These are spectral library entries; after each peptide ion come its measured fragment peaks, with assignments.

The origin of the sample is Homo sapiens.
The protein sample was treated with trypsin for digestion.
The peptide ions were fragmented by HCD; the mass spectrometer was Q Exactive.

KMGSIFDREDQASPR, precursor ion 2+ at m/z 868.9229
129.102/14 131.058/2
147.112/3 157.108/2 [y1-H2O+]
175.119/8 [y1+] 207.844/3
212.139/4 217.164/4
217.223/10 217.236/5
217.349/7 255.145/13 [y2-NH3+]
272.172/12 [y2+] 342.177/3 [y3-NH3+]
359.204/4 [y3+] 430.239/3 [y4+]
479.738/22 [y8++] 486.291/2
517.280/3 [b5+] 540.287/5 [y5-H2O+]
541.273/4 [y5-NH3+] 558.298/76 [y5+]
654.380/4 673.324/9 [y6+]
710.840/3 [y12++] 724.334/3 [b13-H2O++]
733.337/5 [b13++] 739.352/9 [y13++]
779.373/28 [b7+] 784.355/3 [y7-H2O+]
798.387/3 802.370/6 [y7+]
804.435/14 804.873/7 [y14++]
829.903/2 838.907/14
842.894/4 845.415/2
847.910/9 850.906/3
851.405/16 852.391/3
853.916/15 859.915/61 [precursor-H2O++]
860.410/100 [precursor-NH3++] 916.447/2
935.474/3 [b8+] 940.458/3 [y8-H2O+]
941.438/6 [y8-NH3+] 958.468/28 [y8+]
1056.462/3 [y9-NH3+] 1064.520/6 [b9+]
1161.533/2 [b10-H2O+] 1162.518/4 [b10-NH3+]
1179.544/69 [b10+] 1203.533/6 [y10-NH3+]
1307.601/3 [b11+] 1378.644/5 [b12+]
1447.660/8 [b13-H2O+] 1460.666/7 [y13-NH3+]
1465.673/10 [b13+] 1562.722/3 [b14+]
1580.735/8 1591.718/4 [y14-NH3+]
Confidence in the match: 99%